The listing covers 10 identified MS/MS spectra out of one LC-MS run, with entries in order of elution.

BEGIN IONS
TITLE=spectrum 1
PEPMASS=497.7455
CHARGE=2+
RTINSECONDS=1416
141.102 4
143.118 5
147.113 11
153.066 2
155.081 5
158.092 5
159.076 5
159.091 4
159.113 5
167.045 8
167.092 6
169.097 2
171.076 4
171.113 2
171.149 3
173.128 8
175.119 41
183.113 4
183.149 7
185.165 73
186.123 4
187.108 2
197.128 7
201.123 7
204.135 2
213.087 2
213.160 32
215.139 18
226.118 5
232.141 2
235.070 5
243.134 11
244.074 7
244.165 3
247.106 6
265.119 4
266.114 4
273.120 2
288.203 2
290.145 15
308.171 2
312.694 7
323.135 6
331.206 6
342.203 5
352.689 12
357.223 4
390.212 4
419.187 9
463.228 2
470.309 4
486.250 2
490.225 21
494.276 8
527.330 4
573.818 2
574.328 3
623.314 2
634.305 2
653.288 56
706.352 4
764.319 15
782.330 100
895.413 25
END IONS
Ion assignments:
175.12	y1+ +R
290.15	y2+ +D
419.19	y3+ +E
490.23	y4+ +A
653.29	y5+ +Y
782.33	y6+ +E
895.41	y7+ +L
213.16	b2+ +VL
342.20	b3+ +E
158.09	y1-NH3+
273.12	y2-NH3+
764.32	y6-H2O+
185.17	a2+
215.14	internal LE-CO
243.13	internal LE
Suggested sequence: VLEYAEDR (secure, 99%)
Modifications: none
Molecular formula: C43H67N11O16
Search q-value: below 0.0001
From protein: Uncharacterized protein (PHATRDRAFT_54686, B7G2A6)
Precursor neutral mass: 993.476 Da
Residues the ladder does not order: none

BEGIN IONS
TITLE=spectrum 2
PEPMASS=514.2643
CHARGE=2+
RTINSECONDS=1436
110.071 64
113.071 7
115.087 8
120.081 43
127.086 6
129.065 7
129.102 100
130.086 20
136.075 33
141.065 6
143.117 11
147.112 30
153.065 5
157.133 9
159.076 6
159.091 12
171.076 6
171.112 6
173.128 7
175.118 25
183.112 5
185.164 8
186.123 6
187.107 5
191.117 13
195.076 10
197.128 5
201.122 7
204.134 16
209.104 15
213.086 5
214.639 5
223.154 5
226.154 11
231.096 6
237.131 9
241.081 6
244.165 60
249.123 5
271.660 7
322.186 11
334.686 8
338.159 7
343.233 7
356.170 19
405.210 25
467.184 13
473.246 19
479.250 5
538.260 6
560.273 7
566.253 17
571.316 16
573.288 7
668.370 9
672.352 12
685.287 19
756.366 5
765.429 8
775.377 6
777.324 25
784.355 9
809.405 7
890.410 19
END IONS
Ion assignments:
147.11	y1+ +K
244.17	y2+ +P
343.23	y3+ +V
573.29	y5+ +DD
672.35	y6+ +V
809.41	y7+ +H
405.21	y7++
356.17	b3+ +AFH
685.29	b6+ +VDD
784.36	b7+ +V
129.10	y1-H2O+
130.09	y1-NH3+
226.15	y2-H2O+
338.16	b3-H2O+
191.12	a2+
756.37	a7+
467.18	internal HVDD
110.07	immonium H
120.08	immonium F
Suggested sequence: AFHVDDVPK (secure, 99%)
Modifications: none
Molecular formula: C47H70N12O14
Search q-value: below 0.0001
From protein: Uncharacterized protein (PHATRDRAFT_54686, B7G2A6)
Precursor neutral mass: 1026.514 Da
Residues the ladder does not order: A1-F2
Probable co-eluting peptide: EEALAHLGC(+57.02)SPNSR (3+, m/z 514.24): y1+ 175.12, y4+ 473.25, y5+ 560.27, y7+ 777.32, y8+ 890.41

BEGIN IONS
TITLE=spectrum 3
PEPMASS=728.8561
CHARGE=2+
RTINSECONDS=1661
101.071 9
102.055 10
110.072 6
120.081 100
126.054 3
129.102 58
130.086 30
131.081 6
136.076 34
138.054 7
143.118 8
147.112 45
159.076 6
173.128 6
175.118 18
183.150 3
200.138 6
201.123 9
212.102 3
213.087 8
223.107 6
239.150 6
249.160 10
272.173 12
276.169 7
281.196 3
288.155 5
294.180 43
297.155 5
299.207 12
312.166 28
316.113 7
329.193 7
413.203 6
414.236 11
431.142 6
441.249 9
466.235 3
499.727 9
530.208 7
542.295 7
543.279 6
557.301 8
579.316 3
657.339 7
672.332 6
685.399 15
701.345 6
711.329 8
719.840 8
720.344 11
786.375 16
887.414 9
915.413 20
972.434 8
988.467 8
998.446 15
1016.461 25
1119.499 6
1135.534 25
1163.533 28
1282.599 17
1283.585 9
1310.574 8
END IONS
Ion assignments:
147.11	y1+ +K
294.18	y2+ +F
441.25	y3+ +F
542.30	y4+ +T
786.38	b7+
915.41	b8+ +E
1016.46	b9+ +T
1163.53	b10+ +F
129.10	y1-H2O+
130.09	y1-NH3+
276.17	y2-H2O+
239.15	b2-NH3+
998.45	b9-H2O+
499.73	b9-H2O++
887.41	a8+
988.47	a9+
1135.53	a10+
720.34	prec-NH3++
131.08	internal TG-CO
159.08	internal TG
316.11	internal GEE
101.07	immonium Q
102.06	immonium E
120.08	immonium F
Suggested sequence: VRDQTGEETFFK (secure, 99%)
Modifications: none
Molecular formula: C64H97N17O22
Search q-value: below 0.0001
From protein: Small ubiquitin-like modifier (SUMO, B7G0R2)
Precursor neutral mass: 1455.698 Da
Residues the ladder does not order: V1-E7

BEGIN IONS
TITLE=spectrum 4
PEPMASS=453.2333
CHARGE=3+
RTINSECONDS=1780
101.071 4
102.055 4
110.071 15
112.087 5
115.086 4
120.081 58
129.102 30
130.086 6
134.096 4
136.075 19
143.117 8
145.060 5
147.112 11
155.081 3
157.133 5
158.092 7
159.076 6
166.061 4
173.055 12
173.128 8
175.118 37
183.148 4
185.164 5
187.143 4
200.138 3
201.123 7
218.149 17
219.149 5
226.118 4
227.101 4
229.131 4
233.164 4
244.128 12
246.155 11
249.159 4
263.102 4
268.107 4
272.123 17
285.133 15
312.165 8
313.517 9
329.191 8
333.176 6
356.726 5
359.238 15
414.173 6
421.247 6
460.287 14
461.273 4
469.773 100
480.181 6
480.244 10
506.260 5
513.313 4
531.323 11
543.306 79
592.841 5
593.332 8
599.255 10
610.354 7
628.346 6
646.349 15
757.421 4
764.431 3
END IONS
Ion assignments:
175.12	y1+ +R
246.16	y2+ +A
359.24	y3+ +L
460.29	y4+ +T
531.32	y5+ +A
646.35	y6+ +D
285.13	b2+ +FH
414.17	b3+ +E
599.26	b5+ +QG
158.09	y1-NH3+
229.13	y2-NH3+
513.31	y5-H2O+
101.07	immonium Q
102.06	immonium E
110.07	immonium H
112.09	immonium R-NH3
120.08	immonium F
Suggested sequence: FHEQGLDATLAR (secure, 99%)
Modifications: none
Molecular formula: C59H92N18O19
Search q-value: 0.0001
From protein: Uncharacterized protein (PHATRDRAFT_44393, B7FTY3)
Precursor neutral mass: 1356.678 Da
Residues the ladder does not order: F1-H2, Q4-G5

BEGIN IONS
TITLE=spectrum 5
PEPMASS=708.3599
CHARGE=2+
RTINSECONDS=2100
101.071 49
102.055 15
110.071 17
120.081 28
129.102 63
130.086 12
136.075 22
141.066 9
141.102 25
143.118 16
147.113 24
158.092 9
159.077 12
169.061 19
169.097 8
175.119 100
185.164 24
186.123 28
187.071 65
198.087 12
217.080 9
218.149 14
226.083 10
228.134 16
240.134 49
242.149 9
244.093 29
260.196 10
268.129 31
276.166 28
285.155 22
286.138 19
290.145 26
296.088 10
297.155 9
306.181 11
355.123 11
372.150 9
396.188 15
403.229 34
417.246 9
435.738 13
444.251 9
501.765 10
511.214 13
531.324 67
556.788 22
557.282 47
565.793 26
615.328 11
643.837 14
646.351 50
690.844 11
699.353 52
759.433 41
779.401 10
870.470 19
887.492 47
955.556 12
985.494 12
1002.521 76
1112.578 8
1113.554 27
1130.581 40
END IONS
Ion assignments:
175.12	y1+ +R
290.15	y2+ +D
403.23	y3+ +L
531.32	y4+ +K
646.35	y5+ +D
759.43	y6+ +L
887.49	y7+ +Q
444.25	y7++
1002.52	y8+ +D
501.77	y8++
1130.58	y9+ +Q
565.79	y9++
615.33	y10++ +V
643.84	y11++ +G
187.07	b2+ +EG
286.14	b3+ +V
158.09	y1-NH3+
870.47	y7-NH3+
435.74	y7-NH3++
985.49	y8-NH3+
1112.58	y9-H2O+
1113.55	y9-NH3+
556.79	y9-H2O++
557.28	y9-NH3++
169.06	b2-H2O+
268.13	b3-H2O+
396.19	b4-H2O+
511.21	b5-H2O+
102.06	a1+
159.08	a2+
699.35	prec-H2O++
228.13	internal VQ
242.15	internal QL
244.09	internal QD
285.16	internal GVQ
372.15	internal QDQ
101.07	immonium Q
Suggested sequence: EGVQDQLDKLDR (secure, 99%)
Modifications: none
Molecular formula: C58H98N18O23
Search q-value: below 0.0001
From protein: AAA+ ATPase domain-containing protein (PHATRDRAFT_42728, B7FPB9)
Precursor neutral mass: 1414.705 Da
Residues the ladder does not order: none

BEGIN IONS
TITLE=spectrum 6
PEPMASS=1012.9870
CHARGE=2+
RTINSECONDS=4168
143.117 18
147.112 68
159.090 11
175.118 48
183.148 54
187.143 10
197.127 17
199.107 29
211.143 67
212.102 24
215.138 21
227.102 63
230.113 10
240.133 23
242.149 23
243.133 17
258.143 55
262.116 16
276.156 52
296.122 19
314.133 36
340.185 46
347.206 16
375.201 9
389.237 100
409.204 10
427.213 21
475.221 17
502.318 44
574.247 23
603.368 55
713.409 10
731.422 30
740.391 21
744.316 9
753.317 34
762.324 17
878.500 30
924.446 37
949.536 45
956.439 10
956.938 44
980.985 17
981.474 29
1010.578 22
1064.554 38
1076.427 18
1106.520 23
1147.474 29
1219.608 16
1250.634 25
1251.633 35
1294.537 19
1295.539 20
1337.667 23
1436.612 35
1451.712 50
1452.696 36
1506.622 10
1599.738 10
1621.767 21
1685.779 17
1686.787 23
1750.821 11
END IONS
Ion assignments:
147.11	y1+ +K
276.16	y2+ +E
389.24	y3+ +L
502.32	y4+ +I
603.37	y5+ +T
731.42	y6+ +Q
878.50	y7+ +F
949.54	y8+ +A
1064.55	y9+ +D
1250.63	y10+ +W
1337.67	y11+ +S
1451.71	y13+ +GG
1685.78	y15+ +SM(+15.99)
956.44	y17++ +PE
211.14	b2+ +LP
340.19	b3+ +E
427.21	b4+ +S
574.25	b5+ +M(+15.99)
1076.43	b10+
1147.47	b11+ +A
1294.54	b12+ +F
258.14	y2-H2O+
713.41	y6-H2O+
1621.77	y15-CH4SO+
1750.82	y16-CH4SO+
409.20	b4-H2O+
1506.62	b14-NH3+
183.15	a2+
980.99	prec-CH4SO++
187.14	internal TI-CO
197.13	internal TI-H2O
199.11	internal PE-CO
212.10	internal QT-H2O
215.14	internal TI
227.10	internal PE
230.11	internal QT
243.13	internal LE
296.12	internal PES-H2O
314.13	internal PES
159.09	immonium W
1251.63	y10+ iso1
1295.54	b12+ iso1
1686.79	y15+ iso1
Suggested sequence: LPESM(+15.99)GGSWDAFQTILEK (secure, 99%)
Modifications: oxidation on M5
Molecular formula: C90H137N21O30S
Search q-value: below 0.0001
From protein: Aminotransferase class I/classII large domain-containing protein (PHATRDRAFT_22909, B7G959)
Precursor neutral mass: 2023.959 Da
Residues the ladder does not order: none

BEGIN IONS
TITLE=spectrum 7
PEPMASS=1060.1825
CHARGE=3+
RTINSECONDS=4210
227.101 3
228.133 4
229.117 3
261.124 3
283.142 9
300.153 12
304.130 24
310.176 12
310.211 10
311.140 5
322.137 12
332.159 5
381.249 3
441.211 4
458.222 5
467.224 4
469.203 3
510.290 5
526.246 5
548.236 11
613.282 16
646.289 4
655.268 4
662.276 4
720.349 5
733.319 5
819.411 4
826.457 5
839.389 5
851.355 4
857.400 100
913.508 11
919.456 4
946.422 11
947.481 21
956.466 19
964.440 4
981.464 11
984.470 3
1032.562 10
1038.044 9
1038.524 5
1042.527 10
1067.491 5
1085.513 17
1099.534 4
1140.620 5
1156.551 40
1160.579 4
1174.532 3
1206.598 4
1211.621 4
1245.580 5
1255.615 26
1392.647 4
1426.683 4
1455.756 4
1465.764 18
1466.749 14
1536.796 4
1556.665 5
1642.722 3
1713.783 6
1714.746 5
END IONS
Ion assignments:
310.18	y2+ +YK
526.25	y4+ +SE
613.28	y5+ +S
857.40	y7+ +PF
956.47	y8+ +V
1085.51	y9+ +E
1156.55	y10+ +A
1255.62	y11+ +V
1465.76	y13+ +PI
1536.80	y14+ +A
1099.53	y20++
322.14	b3+ +ASY
469.20	b4+ +F
655.27	b6+ +AD
981.46	b9+ +INV
1642.72	b15+
1713.78	b16+ +A
839.39	y7-H2O+
1067.49	y9-H2O+
304.13	b3-H2O+
964.44	b9-NH3+
1038.52	b20-H2O++
1426.68	b27-NH3++
441.21	a4+
228.13	internal IN
229.12	internal DI
283.14	internal YF-CO
300.15	internal ADI
310.21	internal PIV
311.14	internal YF
332.16	internal PFS
381.25	internal APIV
458.22	internal KEEA
510.29	internal PIVAE
548.24	internal PFSSE
Suggested sequence: ASYFADINVSGMKEEAPIVAEVPFSSEYK (secure, 99%)
Modifications: none
Molecular formula: C144H216N32O47S
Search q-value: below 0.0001
From protein: Cation-transporting P-type ATPase N-terminal domain-containing protein (PHATRDRAFT_23629, B7GCD8)
Precursor neutral mass: 3177.526 Da
Residues the ladder does not order: A1-Y3, A5-D6, I7-V9, S10-E15, P17-I18, P23-F24, S26-E27, Y28-K29

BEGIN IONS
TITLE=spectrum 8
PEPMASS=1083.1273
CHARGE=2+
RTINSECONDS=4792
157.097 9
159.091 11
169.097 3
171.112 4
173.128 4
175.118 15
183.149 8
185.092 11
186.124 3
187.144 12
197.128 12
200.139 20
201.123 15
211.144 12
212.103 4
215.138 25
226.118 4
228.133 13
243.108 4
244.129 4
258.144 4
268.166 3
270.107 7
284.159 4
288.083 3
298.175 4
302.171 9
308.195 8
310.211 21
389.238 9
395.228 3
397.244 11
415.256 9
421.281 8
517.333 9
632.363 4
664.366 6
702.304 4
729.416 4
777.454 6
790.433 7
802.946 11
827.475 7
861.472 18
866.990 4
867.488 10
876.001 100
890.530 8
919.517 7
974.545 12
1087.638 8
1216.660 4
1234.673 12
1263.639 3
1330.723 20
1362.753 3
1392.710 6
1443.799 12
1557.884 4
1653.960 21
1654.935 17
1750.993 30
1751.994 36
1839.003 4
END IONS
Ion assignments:
389.24	y3+ +LEK
517.33	y4+ +K
632.36	y5+ +D
790.43	y7+ +SA
861.47	y8+ +A
974.55	y9+ +I
1087.64	y10+ +L
1216.66	y11+ +E
1330.72	y12+ +N
1443.80	y13+ +L
1653.96	y15+ +PL
827.48	y15++
1750.99	y16+ +P
876.00	y16++
919.52	y17++ +S
215.14	b2+ +LT
415.26	b4+ +IS
258.14	y2-H2O+
866.99	y16-H2O++
867.49	y16-NH3++
197.13	b2-H2O+
310.21	b3-H2O+
397.24	b4-H2O+
187.14	a2+
157.10	internal SP-CO
173.13	internal IS-CO
183.15	internal PL-CO
185.09	internal SP
200.14	internal LN-CO
201.12	internal IS
211.14	internal PL
228.13	internal LN
244.13	internal DK
284.16	internal TIS-H2O
298.18	internal ISP
302.17	internal TIS
308.20	internal PPL
395.23	internal ISPP
421.28	internal PPLL
664.37	internal PPLLNE
1751.99	y16+ iso1
Suggested sequence: LTISPPLLNELIASADKLEK (secure, 99%)
Modifications: none
Molecular formula: C98H169N23O31
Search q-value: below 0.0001
From protein: Transaldolase (PTTT1_LOCUS7228, A0A8J9X1Q8)
Precursor neutral mass: 2164.240 Da
Residues the ladder does not order: L1-T2, P6-L7, S14-A15, L18-K20

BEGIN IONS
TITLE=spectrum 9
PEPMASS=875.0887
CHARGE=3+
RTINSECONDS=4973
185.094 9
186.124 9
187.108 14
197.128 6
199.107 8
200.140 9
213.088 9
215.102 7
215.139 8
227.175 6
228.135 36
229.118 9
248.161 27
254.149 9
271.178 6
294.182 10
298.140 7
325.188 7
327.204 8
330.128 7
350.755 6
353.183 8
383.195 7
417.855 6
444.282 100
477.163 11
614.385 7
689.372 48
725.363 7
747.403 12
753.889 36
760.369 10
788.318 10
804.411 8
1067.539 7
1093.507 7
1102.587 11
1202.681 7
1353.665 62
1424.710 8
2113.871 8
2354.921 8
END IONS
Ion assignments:
248.16	y2+ +TK
444.28	y4+ +PV
614.39	y6+ +GI
1102.59	y10+
215.10	b2+ +DV
330.13	b3+ +D
477.16	b4+ +M(+15.99)
788.32	b7-H2O+
187.11	a2+
Suggested sequence: DVDM(+15.99)VTETDVSDVVSNWTGIPVTK (probable, 90%)
Modifications: oxidation on M4
Molecular formula: C112H179N27O43S
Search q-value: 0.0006
From protein: ATP-dependent clp protease ATP-binding subunit (clpC, A0A6B9XNB8)
Precursor neutral mass: 2622.244 Da
Residues the ladder does not order: D1-V2, V5-V14, S15-T18, G19-I20, P21-V22, T23-K24

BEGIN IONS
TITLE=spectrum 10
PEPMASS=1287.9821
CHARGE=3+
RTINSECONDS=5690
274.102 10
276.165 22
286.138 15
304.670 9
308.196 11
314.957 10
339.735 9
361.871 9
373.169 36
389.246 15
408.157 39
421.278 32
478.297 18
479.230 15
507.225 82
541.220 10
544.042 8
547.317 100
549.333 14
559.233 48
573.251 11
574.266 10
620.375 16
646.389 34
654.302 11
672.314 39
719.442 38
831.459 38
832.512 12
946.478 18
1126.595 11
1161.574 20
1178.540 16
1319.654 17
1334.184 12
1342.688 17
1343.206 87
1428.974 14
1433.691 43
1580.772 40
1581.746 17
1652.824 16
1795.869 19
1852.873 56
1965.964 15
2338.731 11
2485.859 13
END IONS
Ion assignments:
276.17	y2+ +TR
389.25	y3+ +L
547.32	y5+ +GT
646.39	y6+ +V
831.46	y8+ +NA
946.48	y9+ +D
1161.57	y11+ +SQ
1319.65	y13+ +SA
1433.69	y14+ +N
1580.77	y15+ +F
1795.87	y18+ +GSA
1852.87	y19+ +G
1965.96	y20+ +L
1342.69	y28++
286.14	b3+ +DAV
373.17	b4+ +S
559.23	b6+ +AD
672.31	b7+ +I
1178.54	b11+
1334.18	y28-NH3++
541.22	b6-H2O+
654.30	b7-H2O+
274.10	internal SAD
308.20	internal PPL
408.16	internal PM(+15.99)Y
421.28	internal PPLI
478.30	internal PPLIG
507.23	internal PM(+15.99)YV
549.33	internal PPLIGA
Suggested sequence: DAVSADIPM(+15.99)YVPPLIGAAVLGGSAFNSASQDNAVGTLTR (probable, 90%)
Modifications: oxidation on M9
Molecular formula: C168H269N45O57S
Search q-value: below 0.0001
From protein: Uncharacterized protein (PHATRDRAFT_49618, B7GB85)
Precursor neutral mass: 3860.924 Da
Residues the ladder does not order: D1-V3, A5-D6, P8-V11, P12-V19, G22-A24, S27-A28, S29-Q30, N32-A33, G35-T36, T38-R39

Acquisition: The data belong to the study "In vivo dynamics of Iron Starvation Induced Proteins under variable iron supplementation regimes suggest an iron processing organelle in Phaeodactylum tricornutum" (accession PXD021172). The sample was obtained from Phaeodactylum tricornutum. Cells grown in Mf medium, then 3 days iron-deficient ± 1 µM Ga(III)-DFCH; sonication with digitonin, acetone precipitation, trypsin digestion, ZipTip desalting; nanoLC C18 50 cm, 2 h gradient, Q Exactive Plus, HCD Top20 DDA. Experimental condition: material: cells. enzyme=trypsin. Acquired on Q Exactive Plus.